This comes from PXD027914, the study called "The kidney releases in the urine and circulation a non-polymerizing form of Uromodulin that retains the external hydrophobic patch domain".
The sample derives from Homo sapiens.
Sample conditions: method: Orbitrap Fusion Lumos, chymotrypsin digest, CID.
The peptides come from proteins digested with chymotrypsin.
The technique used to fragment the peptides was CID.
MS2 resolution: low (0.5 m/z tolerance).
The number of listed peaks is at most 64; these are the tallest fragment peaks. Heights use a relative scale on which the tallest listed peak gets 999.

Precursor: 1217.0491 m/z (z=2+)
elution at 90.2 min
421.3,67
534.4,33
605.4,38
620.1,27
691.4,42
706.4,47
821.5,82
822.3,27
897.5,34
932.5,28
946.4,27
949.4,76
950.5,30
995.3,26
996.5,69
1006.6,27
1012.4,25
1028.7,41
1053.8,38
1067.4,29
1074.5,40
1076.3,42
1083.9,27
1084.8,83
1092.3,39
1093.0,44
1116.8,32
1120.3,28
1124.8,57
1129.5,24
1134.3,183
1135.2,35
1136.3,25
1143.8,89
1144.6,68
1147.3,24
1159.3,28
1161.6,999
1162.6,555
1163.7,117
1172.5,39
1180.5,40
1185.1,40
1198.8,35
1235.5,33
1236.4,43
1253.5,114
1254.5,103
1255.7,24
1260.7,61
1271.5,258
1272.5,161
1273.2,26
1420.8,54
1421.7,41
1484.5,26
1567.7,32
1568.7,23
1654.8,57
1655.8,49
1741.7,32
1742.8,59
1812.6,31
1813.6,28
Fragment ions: 421.3 [y3 +RVF], 534.4 [y4 +I], 605.4 [y5 +A], 706.4 [y6 +T], 821.5 [y7 +D], 949.4 [y8 +Q], 1161.6 [y10 +PD], 1260.7 [y11 +V], 1420.8 [y12 +C[Carbamidomethyl]], 1567.7 [y13 +M[Oxidation]], 1654.8 [y14 +S], 1741.7 [y15 +S], 691.4 [b6], 1012.4 [b9 +SSM[Oxidation]], 1172.5 [b10 +C[Carbamidomethyl]], 1271.5 [b11 +V], 1084.8 [b19^2], 1134.3 [b20^2 +V], 932.5 [y8-NH3], 1253.5 [b11-H2O], 822.3 [y7 13C], 950.5 [y8 13C], 1162.6 [y10 13C], 1272.5 [b11 13C], 1421.7 [y12 13C], 1568.7 [y13 13C], 1655.8 [y14 13C]
Sequence: TFQQN[Deamidated]ASSM[Oxidation]C[Carbamidomethyl]VPDQDTAIRVF picked at isotope +1 (90%)
Chemical formula: C102H158N28O37S2; Bond coverage: 14 of 20; Precursor neutral mass: 2432.084 Da (M+1 peak); Order not fixed by the main ion series: T1-A6, P12-D13